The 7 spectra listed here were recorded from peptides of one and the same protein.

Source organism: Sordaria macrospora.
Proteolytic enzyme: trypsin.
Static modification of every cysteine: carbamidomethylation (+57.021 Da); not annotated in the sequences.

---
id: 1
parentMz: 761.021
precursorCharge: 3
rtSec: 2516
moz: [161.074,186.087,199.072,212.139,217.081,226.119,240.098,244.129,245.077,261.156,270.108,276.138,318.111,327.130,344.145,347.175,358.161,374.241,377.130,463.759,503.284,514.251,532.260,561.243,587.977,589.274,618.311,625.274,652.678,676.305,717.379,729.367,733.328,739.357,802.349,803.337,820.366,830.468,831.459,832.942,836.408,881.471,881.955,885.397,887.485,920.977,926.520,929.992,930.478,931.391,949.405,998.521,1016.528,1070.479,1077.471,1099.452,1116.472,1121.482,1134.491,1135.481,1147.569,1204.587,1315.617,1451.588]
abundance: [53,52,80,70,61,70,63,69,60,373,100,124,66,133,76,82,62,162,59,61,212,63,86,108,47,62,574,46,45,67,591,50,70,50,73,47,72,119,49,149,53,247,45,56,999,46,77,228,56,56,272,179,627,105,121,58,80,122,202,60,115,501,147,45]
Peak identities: 261.156 y_2, 374.241 y_3, 503.284 y_4, 618.311 y_5, 717.379 y_6, 830.468 y_7, 887.485 y_8, 1016.528 y_9, 1147.569 y_10, 1204.587 y_11, 276.138 b_2, 347.175 b_3, 532.260 b_5, 589.274 b_6, 676.305 b_7, 733.328 b_8, 820.366 b_9, 949.405 b_10, 1077.471 b_11, 1134.491 b_12, 1451.588 b_15, 244.129 y_2-NH3, 998.521 y_9-H2O, 1315.617 y_12-NH3, 212.139 b_2-CH4SO, 514.251 b_5-H2O, 358.161 b_8-H2O^2, 802.349 b_9-H2O, 803.337 b_9-NH3, 931.391 b_10-H2O, 1116.472 b_12-H2O, 186.087 internal GQ, 199.072 internal SE-H2O, 217.081 internal SE, 245.077 internal DE, 318.111 internal GME, 344.145 internal VDE
Possible peptides:
  M(ox)KAGQGSGSEQGMEGLVDEINK	high

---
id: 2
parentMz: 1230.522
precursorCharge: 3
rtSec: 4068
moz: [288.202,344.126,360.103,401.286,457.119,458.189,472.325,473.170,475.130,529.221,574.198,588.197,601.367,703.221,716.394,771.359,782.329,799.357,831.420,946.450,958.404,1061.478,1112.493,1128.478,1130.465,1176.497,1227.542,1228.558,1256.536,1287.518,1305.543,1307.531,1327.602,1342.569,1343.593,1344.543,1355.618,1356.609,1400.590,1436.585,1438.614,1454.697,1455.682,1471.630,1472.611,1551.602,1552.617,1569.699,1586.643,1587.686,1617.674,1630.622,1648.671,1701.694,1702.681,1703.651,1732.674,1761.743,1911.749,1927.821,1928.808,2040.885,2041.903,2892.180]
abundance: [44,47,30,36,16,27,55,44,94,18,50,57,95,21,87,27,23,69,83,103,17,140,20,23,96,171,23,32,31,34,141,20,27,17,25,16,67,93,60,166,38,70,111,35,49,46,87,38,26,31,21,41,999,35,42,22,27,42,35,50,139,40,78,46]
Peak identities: 288.202 y_2, 401.286 y_3, 472.325 y_4, 601.367 y_5, 716.394 y_6, 831.420 y_7, 946.450 y_8, 1061.478 y_9, 1176.497 y_10, 1305.543 y_11, 1436.585 y_12, 1551.602 y_13, 1648.671 y_14, 1761.743 y_15, 458.189 b_4, 529.221 b_5, 799.357 b_8, 1256.536 b_12, 1355.618 b_13, 1454.697 b_14, 1569.699 b_15, 1928.808 b_18, 2041.903 b_19, 1701.694 b_31^2, 1287.518 y_11-H2O, 1630.622 y_14-H2O, 782.329 b_8-NH3, 1911.749 b_18-NH3, 771.359 a_8, 1228.558 a_12, 344.126 internal PDM, 360.103 internal DED, 473.170 internal PDME, 475.130 internal DEDD, 588.197 internal PDMED, 703.221 internal PDMEDD
Possible peptides:
  NIDDAGNVGDREVVDEDDIPDMEDDDDDEAIIR	high

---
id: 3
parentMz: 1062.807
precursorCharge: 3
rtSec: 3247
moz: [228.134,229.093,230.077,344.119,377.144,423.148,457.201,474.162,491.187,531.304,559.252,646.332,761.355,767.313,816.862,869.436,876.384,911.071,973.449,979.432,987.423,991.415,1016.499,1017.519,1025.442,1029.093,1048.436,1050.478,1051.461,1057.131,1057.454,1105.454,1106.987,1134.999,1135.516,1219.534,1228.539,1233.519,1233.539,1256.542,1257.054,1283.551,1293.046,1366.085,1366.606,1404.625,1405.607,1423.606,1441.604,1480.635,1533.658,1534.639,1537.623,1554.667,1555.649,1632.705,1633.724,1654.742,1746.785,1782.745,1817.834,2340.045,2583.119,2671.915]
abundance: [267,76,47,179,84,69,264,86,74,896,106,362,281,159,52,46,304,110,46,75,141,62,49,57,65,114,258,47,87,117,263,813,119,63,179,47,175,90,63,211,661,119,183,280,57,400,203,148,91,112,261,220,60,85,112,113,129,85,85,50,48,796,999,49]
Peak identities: 531.304 y_4, 646.332 y_5, 761.355 y_6, 876.384 y_7, 991.415 y_8, 1048.436 y_9, 1105.454 y_10, 1233.539 y_11, 1404.625 y_13, 1533.658 y_14, 1632.705 y_15, 816.862 y_15^2, 973.449 y_18^2, 1134.999 y_21^2, 2340.045 y_22, 1256.542 y_24^2, 2583.119 y_25, 228.134 b_2, 457.201 b_4, 1441.604 b_14, 1554.667 b_15, 1219.534 y_23-NH3^2, 1283.551 y_25-NH3^2, 1423.606 b_14-H2O, 1057.131 precursor-NH3^3, 229.093 internal NN, 230.077 internal ND, 344.119 internal NND, 377.144 internal NDF, 474.162 internal DDGW, 491.187 internal NNDF
Possible peptides:
  LNNDFAGDAGHEEALVEGNKGGDDDDGWLR	high

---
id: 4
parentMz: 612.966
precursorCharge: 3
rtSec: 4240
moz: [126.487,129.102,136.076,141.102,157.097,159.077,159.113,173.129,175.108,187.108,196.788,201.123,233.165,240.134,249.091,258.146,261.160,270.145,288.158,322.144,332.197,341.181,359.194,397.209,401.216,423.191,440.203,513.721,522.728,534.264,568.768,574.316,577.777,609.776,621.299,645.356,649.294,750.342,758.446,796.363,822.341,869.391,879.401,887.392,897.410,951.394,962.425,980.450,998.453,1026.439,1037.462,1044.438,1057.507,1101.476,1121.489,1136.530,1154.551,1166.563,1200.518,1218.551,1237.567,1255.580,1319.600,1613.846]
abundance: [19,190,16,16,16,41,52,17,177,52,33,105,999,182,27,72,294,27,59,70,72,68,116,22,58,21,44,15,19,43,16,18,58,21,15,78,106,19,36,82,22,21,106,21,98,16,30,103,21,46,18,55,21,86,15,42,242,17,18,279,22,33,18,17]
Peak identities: 175.108 y_2, 322.144 y_3, 423.191 y_4, 822.341 y_7, 951.394 y_8, 1121.489 y_10, 1218.551 y_11, 609.776 y_11^2, 1319.600 y_12, 261.160 b_2, 332.197 b_3, 157.097 y_2-H2O, 258.146 y_3-CH4SO, 359.194 y_4-CH4SO, 887.392 y_8-CH4SO, 1154.551 y_11-CH4SO, 577.777 y_11-CH4SO^2, 401.216 b_4-H2O, 233.165 a_2, 159.077 internal AS, 159.113 internal SV-CO, 173.129 internal VT-CO, 187.108 internal SV, 201.123 internal VT, 249.091 internal TM(ox), 270.145 internal SVT-H2O, 288.158 internal SVT, 397.209 internal PGIE, 534.264 internal PGIEH, 649.294 internal PGIEHD
Possible peptides:
  FIASVTPGIEHDFTM(ox)GV	high

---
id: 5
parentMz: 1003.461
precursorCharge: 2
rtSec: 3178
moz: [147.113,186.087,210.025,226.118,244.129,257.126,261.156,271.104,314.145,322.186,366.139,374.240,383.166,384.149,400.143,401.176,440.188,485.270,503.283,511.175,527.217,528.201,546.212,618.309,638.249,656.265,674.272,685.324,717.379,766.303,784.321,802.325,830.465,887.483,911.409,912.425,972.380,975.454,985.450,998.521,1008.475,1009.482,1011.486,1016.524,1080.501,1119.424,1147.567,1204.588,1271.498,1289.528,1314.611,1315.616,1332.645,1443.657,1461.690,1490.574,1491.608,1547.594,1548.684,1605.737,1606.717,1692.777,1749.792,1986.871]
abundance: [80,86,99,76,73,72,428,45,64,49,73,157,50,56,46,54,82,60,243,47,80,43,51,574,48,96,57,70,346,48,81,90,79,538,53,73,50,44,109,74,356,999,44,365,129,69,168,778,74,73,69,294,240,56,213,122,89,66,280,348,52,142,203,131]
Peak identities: 147.113 y_1, 261.156 y_2, 374.240 y_3, 503.283 y_4, 618.309 y_5, 717.379 y_6, 830.465 y_7, 887.483 y_8, 1016.524 y_9, 1147.567 y_10, 1204.588 y_11, 1332.645 y_12, 1461.690 y_13, 1605.737 y_15, 1692.777 y_16, 1749.792 y_17, 257.126 b_3, 314.145 b_4, 401.176 b_5, 674.272 b_8, 802.325 b_9, 244.129 y_2-NH3, 485.270 y_4-H2O, 998.521 y_9-H2O, 1315.616 y_12-NH3, 383.166 b_5-H2O, 384.149 b_5-NH3, 440.188 b_6-H2O, 527.217 b_7-H2O, 528.201 b_7-NH3, 656.265 b_8-H2O, 784.321 b_9-H2O, 972.380 b_11-H2O, 186.087 internal GQ
Possible peptides:
  AGQGSGSEQGMEGLVDEINK	high

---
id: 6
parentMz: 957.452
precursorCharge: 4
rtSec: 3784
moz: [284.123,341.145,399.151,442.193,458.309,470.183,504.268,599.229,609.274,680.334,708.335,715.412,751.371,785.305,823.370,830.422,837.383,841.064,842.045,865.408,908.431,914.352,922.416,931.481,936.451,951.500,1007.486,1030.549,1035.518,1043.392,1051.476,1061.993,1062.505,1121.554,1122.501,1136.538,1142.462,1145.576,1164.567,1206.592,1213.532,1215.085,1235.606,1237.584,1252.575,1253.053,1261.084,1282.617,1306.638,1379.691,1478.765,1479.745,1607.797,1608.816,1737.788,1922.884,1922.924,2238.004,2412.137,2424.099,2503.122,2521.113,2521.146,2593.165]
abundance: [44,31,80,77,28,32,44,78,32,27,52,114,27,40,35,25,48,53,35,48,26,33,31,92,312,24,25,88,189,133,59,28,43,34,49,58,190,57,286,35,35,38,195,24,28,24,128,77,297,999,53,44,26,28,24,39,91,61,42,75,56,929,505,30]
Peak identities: 458.309 y_4, 715.412 y_6, 830.422 y_7, 931.481 y_8, 1030.549 y_9, 1145.576 y_10, 1282.617 y_11, 1379.691 y_12, 1478.765 y_13, 1607.797 y_14, 1922.924 y_16, 1061.993 y_18^2, 708.335 y_18^3, 2238.004 y_19, 2424.099 y_21, 2521.146 y_22, 1261.084 y_22^2, 841.064 y_22^3, 680.334 b_7, 751.371 b_8, 865.408 b_9, 936.451 b_10, 1035.518 b_11, 1164.567 b_12, 1235.606 b_13, 1306.638 b_14, 2503.122 y_22-H2O, 1252.575 y_22-NH3^2, 284.123 internal PGE, 399.151 internal PGED, 599.229 internal PGEDAE
Possible peptides:
  LDVSGAHANAVEAAPGEDAEWEEVPHDVTDQEVAIR	high

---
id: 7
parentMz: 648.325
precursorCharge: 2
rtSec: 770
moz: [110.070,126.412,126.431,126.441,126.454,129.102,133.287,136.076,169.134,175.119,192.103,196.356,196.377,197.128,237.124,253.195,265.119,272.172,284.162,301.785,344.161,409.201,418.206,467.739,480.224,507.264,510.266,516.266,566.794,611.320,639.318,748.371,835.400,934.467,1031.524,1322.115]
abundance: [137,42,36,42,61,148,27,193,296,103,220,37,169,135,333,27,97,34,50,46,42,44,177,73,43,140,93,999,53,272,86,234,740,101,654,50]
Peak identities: 175.119 y_1, 510.266 y_4, 611.320 y_5, 748.371 y_6, 835.400 y_7, 418.206 y_7^2, 934.467 y_8, 467.739 y_8^2, 1031.524 y_9, 516.266 y_9^2, 566.794 y_10^2, 265.119 b_2, 409.201 y_7-H2O^2, 507.264 y_9-H2O^2, 344.161 b_3-H2O, 237.124 a_2, 639.318 precursor-H2O^2, 169.134 internal PV-CO, 197.128 internal PV, 284.162 internal PVS, 110.070 Imm-H, 136.076 Imm-Y
Possible peptides:
  YTPVSHTSTFR	high

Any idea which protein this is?
Autophagy-related protein 3 (SMACR_05399, A0A8S8ZMV5).

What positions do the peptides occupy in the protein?
YTPVSHTSTFR (15-25), LNNDFAGDAGHEEALVEGNKGGDDDDGWLR (82-111), NIDDAGNVGDREVVDEDDIPDMEDDDDDEAIIR (128-160), MKAGQGSGSEQGMEGLVDEINK (262-283), AGQGSGSEQGMEGLVDEINK (264-283), LDVSGAHANAVEAAPGEDAEWEEVPHDVTDQEVAIR (284-319), FIASVTPGIEHDFTMGV (330-346).

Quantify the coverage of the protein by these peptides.
149 of 346 residues covered (43%).